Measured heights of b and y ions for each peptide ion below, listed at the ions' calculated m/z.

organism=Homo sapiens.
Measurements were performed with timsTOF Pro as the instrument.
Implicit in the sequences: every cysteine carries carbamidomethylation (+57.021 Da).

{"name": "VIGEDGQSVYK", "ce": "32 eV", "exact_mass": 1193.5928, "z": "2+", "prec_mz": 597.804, "mz": [681.357,796.384,982.448,496.277,409.245,624.335,310.176,1095.532,925.426], "intensity": [1.000,0.703,0.594,0.372,0.360,0.335,0.331,0.322,0.222], "label": ["y6","y7","y9","y4","y3","y5","y2","y10","y8"]}

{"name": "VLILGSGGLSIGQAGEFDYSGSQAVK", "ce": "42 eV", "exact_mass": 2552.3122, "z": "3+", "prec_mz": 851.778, "mz": [445.277,420.217,810.508,839.426,589.330,1101.521,679.815,1543.702,954.453,676.362,326.244,1230.564,1358.622,640.403,697.424,1486.681,1010.624,439.328,644.296,897.540,1287.585,1067.646], "intensity": [1.000,0.871,0.816,0.742,0.708,0.708,0.571,0.558,0.544,0.531,0.503,0.476,0.476,0.463,0.435,0.408,0.401,0.381,0.292,0.279,0.150,0.129], "label": ["y4","y8++","b9","y8","y6","y10","y13++","y15","y9","y7","b3","y11","y13","b7","b8","y14","b11","b4","y12++","b10","y12","b12"]}

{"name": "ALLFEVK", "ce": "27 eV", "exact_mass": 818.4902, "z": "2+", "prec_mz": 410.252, "mz": [375.224,635.376,522.292,246.181,748.460], "intensity": [1.000,0.937,0.893,0.601,0.282], "label": ["y3","y5","y4","y2","y6"]}

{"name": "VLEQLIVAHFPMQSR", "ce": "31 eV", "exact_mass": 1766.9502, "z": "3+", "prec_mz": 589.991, "mz": [536.771,765.371,902.430,583.345,973.467,1185.620,618.303,1072.536], "intensity": [1.000,0.717,0.621,0.542,0.482,0.422,0.277,0.120], "label": ["y9++","y6","y7","b5","y8","y10","y5","y9"]}

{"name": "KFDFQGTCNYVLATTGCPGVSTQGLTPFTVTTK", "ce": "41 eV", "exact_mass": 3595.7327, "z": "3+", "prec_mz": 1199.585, "mz": [817.443,1360.599,1109.009,349.208,894.493,1267.078,1352.131,1030.964,873.911,925.969,793.445,1098.467,1203.049], "intensity": [1.000,0.976,0.847,0.782,0.758,0.718,0.718,0.686,0.669,0.613,0.444,0.387,0.161], "label": ["y16++","b11","b20++","y3","y8","b23++","b25++","b18++","b15++","y18++","y7","b9","b22++"]}

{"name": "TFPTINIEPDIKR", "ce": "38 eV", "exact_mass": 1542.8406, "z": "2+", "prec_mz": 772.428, "mz": [757.420,447.224,560.308,1013.530,249.123,870.504,916.477,1295.732,628.378,1097.631,416.298,531.325,674.351,984.547,787.435,1198.679], "intensity": [1.000,0.801,0.581,0.581,0.560,0.560,0.466,0.445,0.408,0.366,0.361,0.361,0.361,0.361,0.319,0.063], "label": ["y6","b4","b5","b9","b2","y7","b8","y11","y5","y9","y3","y4","b6","y8","b7","y10"]}